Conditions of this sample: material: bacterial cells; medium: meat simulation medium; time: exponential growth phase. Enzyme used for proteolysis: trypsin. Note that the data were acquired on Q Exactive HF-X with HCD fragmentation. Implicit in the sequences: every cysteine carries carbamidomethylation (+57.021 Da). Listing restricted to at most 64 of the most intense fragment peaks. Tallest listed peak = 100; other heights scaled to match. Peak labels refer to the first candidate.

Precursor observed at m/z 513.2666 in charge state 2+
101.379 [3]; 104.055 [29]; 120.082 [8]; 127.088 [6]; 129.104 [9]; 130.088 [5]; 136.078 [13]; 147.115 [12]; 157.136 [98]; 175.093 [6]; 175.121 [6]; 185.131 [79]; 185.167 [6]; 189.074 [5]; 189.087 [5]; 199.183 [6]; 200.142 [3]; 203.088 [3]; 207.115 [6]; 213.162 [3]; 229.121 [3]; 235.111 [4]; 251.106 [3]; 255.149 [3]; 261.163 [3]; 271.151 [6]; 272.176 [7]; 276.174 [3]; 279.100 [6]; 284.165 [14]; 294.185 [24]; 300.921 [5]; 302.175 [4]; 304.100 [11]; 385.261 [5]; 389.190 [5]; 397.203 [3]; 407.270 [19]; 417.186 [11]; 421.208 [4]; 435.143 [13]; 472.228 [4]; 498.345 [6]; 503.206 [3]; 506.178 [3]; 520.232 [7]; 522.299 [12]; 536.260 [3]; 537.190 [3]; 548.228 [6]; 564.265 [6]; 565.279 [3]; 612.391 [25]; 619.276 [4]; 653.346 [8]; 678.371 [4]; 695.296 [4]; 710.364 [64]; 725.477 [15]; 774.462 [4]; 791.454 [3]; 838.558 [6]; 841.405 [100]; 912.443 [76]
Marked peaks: immonium M (104.055); immonium F (120.082); y1-H2O (129.104); y1-NH3 (130.088); y1 (147.115); a2 (157.136); int. AM-CO (175.093); b2 (185.131); int. AM (203.088); int. DL (229.121); int. LF (261.163); y2-H2O (276.174); y2 (294.185); int. GMD (304.100); y3 (407.270); int. GMDL (417.186); y7²⁺ (421.208); int. MGMD (435.143); y4 (522.299); y5 (653.346); y6 (710.364); y7 (841.405); y8 (912.443)
Plausible peptides:
1. IAMGMDLFK - 99%
Mods: none
Share of listed intensity explained: 72%
Precursor neutral mass: 1024.519 Da
Residues whose order the peaks leave open: none
Probably co-isolated: STLINLIPR [z=2] - y1 (175.121); y2 (272.176); b3 (302.175); y3 (385.261); y4 (498.345); y5 (612.391); y6 (725.477); y7 (838.558)